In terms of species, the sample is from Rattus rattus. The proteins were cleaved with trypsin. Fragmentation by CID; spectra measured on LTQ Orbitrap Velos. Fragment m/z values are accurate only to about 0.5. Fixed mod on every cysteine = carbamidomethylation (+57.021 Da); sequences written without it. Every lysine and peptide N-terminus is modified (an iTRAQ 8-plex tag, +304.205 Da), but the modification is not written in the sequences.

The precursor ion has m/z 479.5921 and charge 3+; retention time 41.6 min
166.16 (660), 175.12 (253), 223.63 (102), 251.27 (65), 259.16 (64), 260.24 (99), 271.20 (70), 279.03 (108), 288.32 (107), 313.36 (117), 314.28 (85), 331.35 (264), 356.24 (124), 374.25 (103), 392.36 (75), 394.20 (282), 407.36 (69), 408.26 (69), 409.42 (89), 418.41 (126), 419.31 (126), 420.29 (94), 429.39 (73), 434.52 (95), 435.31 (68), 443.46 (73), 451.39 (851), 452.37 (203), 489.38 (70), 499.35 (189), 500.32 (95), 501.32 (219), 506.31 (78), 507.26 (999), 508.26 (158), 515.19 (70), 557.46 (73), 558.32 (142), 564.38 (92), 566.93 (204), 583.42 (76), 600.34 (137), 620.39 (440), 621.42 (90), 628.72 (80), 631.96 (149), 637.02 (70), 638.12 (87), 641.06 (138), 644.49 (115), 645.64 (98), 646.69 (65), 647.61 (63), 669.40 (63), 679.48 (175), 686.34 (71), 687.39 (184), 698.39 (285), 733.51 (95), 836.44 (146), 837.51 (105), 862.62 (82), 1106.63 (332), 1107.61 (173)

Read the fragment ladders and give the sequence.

The precursor at m/z 479.5921, charge 3+, has a neutral mass of 1435.754 Da.

b ions in order from the N-terminus, measured from a proton (1.007):
b1 392.36: +391.35 = S with the terminal +304.21
b2 507.26: +114.90 = D
b3 620.39: +113.13 = L/I
b4 733.51: +113.12 = L/I
b5 862.62: +129.11 = E
b7 1106.63: +244.01 = a gap (could be D + E, or F + P, or L/I + M, or M(+15.99) + P, in either order)
MH+ - H2O - last b ion: 312.12 = possibly R + R

Partial sequence: SDLLE<244.01><312.12>. Mass does not tell L from I, so L stands for either.

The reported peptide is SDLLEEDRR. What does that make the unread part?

Gap 244.01 -> ED (244.070)
Gap 312.12 -> RR (312.202)
Its calculated mass is 1435.757 Da, and the precursor gives 1435.754.

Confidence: firm, 99%
What each peak is:
- y1+, 175.12
- y2+, 331.35
- y2++, 166.16
- y3++, 223.63
- y4++, 288.32
- y6++, 409.42
- b1+, 392.36
- b2+, 507.26
- b3+, 620.39
- b4+, 733.51
- b5+, 862.62
- b7+, 1106.63
- b8++, 631.96
- y4-NH3+, 558.32
- y5-H2O+, 686.34
- b2-H2O+, 489.38
- b2+ iso1, 508.26
- b3+ iso1, 621.42
- b7+ iso1, 1107.61